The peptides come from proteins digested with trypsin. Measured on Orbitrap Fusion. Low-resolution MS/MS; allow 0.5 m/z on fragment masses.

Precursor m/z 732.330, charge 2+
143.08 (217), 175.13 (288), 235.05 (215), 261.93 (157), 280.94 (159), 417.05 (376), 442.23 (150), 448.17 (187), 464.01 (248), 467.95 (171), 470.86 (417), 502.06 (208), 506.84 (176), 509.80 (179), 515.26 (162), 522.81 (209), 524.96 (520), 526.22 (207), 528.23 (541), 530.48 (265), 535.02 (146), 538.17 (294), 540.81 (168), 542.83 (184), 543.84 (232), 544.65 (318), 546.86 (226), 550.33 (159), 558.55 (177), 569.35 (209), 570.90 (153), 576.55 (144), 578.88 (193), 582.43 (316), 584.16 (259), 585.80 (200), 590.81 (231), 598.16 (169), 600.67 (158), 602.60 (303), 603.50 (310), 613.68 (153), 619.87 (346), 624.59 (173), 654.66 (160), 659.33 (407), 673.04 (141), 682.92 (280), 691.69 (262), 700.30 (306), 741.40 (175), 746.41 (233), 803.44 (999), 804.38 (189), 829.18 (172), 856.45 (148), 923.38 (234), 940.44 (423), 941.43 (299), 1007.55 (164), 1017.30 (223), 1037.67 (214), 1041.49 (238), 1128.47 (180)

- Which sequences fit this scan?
  SM[Oxidation]TSTHGSPSVNSR (near certain)

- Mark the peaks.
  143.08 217 unknown
175.13 288 y1
235.05 215 b2
261.93 157 unknown
280.94 159 unknown
417.05 376 unknown
442.23 150 unknown
448.17 187 unknown
464.01 248 unknown
467.95 171 unknown
470.86 417 y9^2+
502.06 208 unknown
506.84 176 unknown
509.80 179 unknown
515.26 162 unknown
522.81 209 unknown
524.96 520 unknown
526.22 207 unknown
528.23 541 unknown
530.48 265 unknown
535.02 146 unknown
538.17 294 unknown
540.81 168 unknown
542.83 184 unknown
543.84 232 unknown
544.65 318 b11^2+
546.86 226 unknown
550.33 159 unknown
558.55 177 unknown
569.35 209 unknown
570.90 153 unknown
576.55 144 unknown
578.88 193 unknown
582.43 316 unknown
584.16 259 unknown
585.80 200 unknown
590.81 231 unknown
598.16 169 unknown
600.67 158 unknown
602.60 303 unknown
603.50 310 unknown
613.68 153 unknown
619.87 346 unknown
624.59 173 unknown
654.66 160 unknown
659.33 407 y6
673.04 141 unknown
682.92 280 unknown
691.69 262 unknown
700.30 306 b7-H2O
741.40 175 unknown
746.41 233 y7
803.44 999 y8
804.38 189 y8 M+1
829.18 172 unknown
856.45 148 unknown
923.38 234 unknown
940.44 423 y9
941.43 299 y9 M+1
1007.55 164 unknown
1017.30 223 unknown
1037.67 214 unknown
1041.49 238 y10
1128.47 180 y11

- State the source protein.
  Centrosomal protein 170 (Cep170, A0A0G2K315), residues 1268 to 1281.

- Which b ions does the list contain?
  b2 and b11.

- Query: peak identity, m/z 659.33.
  m/z 659.33 corresponds to y6, i.e. the last 6 residues (PSVNSR), charge 1+.